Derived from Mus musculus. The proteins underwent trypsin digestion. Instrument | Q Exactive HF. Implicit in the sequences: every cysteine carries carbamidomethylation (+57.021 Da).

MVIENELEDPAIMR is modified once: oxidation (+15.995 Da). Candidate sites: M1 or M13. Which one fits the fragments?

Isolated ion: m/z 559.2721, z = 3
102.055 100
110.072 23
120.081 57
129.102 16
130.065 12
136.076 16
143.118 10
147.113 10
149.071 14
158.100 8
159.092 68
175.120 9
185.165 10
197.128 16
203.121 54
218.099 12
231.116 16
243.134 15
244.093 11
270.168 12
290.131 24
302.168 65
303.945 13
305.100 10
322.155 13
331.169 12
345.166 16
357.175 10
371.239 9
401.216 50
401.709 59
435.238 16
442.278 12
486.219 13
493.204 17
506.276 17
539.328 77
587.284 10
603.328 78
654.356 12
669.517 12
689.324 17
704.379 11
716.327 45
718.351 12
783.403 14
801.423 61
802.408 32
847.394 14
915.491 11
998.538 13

The site that agrees with y5++ at 302.168, y5 at 603.328 and b6 at 716.327 is M13 and not M1. The modification sits at M13, so the peptide is MVIENELEDPAIM[Oxidation]R.

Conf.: near certain, 99%
Annotated peaks:
immonium E: 102.06
y5: 603.33
y5-CH4SO: 539.33
y5++: 302.17
a2: 203.12
b6: 716.33
y4: 506.28
y3: 435.24
b2: 231.12
y7-CH4SO: 783.40
y7: 847.39
internal IENE: 486.22
y2: 322.16
y6-CH4SO: 654.36
y4-CH4SO: 442.28
y5-CH4SO++: 270.17
y6: 718.35
internal IEN: 357.18
b5: 587.28
y3-CH4SO: 371.24
y1: 175.12